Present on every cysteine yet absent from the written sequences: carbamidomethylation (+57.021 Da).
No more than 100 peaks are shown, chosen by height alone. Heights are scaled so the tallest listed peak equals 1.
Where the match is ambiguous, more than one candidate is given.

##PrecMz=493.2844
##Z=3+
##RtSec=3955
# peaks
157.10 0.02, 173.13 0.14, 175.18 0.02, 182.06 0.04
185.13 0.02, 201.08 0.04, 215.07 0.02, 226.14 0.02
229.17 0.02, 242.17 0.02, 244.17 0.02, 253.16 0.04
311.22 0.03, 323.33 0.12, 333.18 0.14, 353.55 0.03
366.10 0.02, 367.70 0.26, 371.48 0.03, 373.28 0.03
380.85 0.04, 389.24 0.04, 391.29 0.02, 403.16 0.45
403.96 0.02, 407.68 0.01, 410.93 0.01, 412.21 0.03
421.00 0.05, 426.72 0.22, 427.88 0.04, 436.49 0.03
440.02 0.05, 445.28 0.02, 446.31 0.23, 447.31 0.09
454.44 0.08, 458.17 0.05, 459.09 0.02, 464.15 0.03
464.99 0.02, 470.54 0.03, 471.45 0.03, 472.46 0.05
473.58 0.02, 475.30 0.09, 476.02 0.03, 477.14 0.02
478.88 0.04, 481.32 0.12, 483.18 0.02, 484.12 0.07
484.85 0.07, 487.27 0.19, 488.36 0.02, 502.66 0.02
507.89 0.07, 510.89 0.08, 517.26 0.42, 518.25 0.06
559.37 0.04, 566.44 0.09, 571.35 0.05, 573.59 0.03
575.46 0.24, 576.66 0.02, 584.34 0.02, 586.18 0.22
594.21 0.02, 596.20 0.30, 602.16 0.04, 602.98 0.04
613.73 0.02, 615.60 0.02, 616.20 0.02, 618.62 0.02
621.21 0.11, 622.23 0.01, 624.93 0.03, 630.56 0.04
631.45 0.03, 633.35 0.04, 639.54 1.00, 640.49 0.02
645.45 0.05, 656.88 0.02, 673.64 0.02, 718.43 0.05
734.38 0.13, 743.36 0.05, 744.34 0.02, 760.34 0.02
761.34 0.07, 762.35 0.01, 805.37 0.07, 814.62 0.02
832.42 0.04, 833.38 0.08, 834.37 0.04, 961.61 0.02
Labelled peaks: 175.18 = y1, 333.18 = y3, 446.31 = y4, 517.26 = y5, 645.45 = y6, 323.33 = y6^2+, 760.34 = y7, 380.85 = y7^2+, 510.89 = y9^2+, 575.46 = y10^2+, 639.54 = y11^2+, 426.72 = y11^3+, 201.08 = b2, 458.17 = b4, 571.35 = b5, 718.43 = b6, 833.38 = b7, 481.32 = b8^2+, 566.44 = y10-18^2+, 311.22 = b3-18, 173.13 = a2, 487.27 = prec-18^3+, 447.31 = y4 isotope, 459.09 = b4 isotope, 518.25 = y5 isotope, 834.37 = b7 isotope
Putative peptide: SIKEIFDKAISAR, probability 0.99
PTMs: none; Elemental formula: C66H112N18O20; Calculated monoisotopic mass: 1476.8300 Da; Mass error: +0.9 ppm; Intensity explained: 50%; Bond coverage: 10 of 12; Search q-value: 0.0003; Protein match: Bifunctional epoxide hydrolase 2 (EPHX2, P34913); Location: 87-99; Organism: Homo sapiens; Peptide ends: one end was not made by the enzyme

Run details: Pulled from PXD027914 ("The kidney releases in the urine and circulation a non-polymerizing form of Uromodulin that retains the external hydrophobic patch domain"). The origin of the sample is Homo sapiens. Experimental condition: method: Orbitrap Fusion Lumos, chymotrypsin digest, CID. The peptides come from proteins digested with chymotrypsin. Ions fragmented via CID. The fragment scans are low resolution (about ±0.5 m/z).